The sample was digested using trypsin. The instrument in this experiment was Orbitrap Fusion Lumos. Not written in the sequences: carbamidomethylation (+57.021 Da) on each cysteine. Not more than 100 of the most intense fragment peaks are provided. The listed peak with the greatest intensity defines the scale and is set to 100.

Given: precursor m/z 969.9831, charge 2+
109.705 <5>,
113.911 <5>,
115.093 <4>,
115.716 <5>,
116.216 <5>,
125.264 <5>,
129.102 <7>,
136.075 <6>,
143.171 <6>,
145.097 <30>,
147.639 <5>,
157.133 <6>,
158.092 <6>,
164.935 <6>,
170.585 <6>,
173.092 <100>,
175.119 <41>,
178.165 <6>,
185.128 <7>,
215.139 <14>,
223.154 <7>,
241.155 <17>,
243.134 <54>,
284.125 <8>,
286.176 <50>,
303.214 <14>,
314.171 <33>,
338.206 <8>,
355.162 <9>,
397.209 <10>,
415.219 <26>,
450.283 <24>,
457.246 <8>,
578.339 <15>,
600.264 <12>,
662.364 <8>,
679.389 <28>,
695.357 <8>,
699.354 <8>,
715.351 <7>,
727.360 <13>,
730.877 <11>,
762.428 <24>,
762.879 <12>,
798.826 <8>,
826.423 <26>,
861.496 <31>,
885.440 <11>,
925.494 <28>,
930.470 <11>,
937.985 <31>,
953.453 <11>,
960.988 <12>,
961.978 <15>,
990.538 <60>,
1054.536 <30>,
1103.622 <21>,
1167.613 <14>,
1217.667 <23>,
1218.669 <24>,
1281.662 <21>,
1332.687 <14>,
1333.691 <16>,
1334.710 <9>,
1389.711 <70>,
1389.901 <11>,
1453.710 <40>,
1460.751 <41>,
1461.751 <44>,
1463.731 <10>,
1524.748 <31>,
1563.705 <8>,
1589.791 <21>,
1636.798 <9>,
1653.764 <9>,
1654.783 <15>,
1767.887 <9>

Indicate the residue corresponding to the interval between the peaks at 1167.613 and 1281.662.
Between the peaks lies a gap of 114.049, matching asparagine (N), for which the residue mass is 114.043.

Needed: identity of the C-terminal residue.
It is arginine (R).

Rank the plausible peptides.
1) TALEAGDNLEVM(+15.99)TQFKR (very high, 99%)

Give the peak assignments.
a2: 145.097
internal AL-CO: 157.133
y1-NH3: 158.092
b2: 173.092
y1: 175.119
internal AL: 185.128
internal LE-CO: 215.139
internal LE: 243.134
b3: 286.176
y2: 303.214
internal ALE: 314.171
b4-H2O: 397.209
b4: 415.219
y3: 450.283
y4: 578.339
y5-NH3: 662.364
y5: 679.389
y12-CH4SO++: 695.357
y12++: 727.360
y13-CH4SO++: 730.877
y6-CH4SO: 762.428
y13++: 762.879
y6: 826.423
y7-CH4SO: 861.496
y7: 925.494
precursor-CH4SO++: 937.985
y8-CH4SO: 990.538
y8: 1054.536
y9-CH4SO: 1103.622
y9: 1167.613
y10-CH4SO: 1217.667
y10-CH4SO iso1: 1218.669
y10: 1281.662
y11-CH4SO: 1332.687
y11-CH4SO iso1: 1333.691
y12-CH4SO: 1389.711
y12: 1453.710
y13-CH4SO: 1460.751
y13-CH4SO iso1: 1461.751
y13: 1524.748
y14-CH4SO: 1589.791

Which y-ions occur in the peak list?
y1, y2, y3, y4, y5, y6, y7, y8, y9, y10, y12 and y13.

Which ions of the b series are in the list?
b2, b3 and b4.

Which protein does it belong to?
RelA/SpoT family protein (CUB97_09625, A0A2M8M373), residues 376 to 392 (other genes whose proteins hold it: 13).

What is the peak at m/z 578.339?
The peak at m/z 578.339 is assigned to y4, which represents the last 4 residues (QFKR), charge 1+.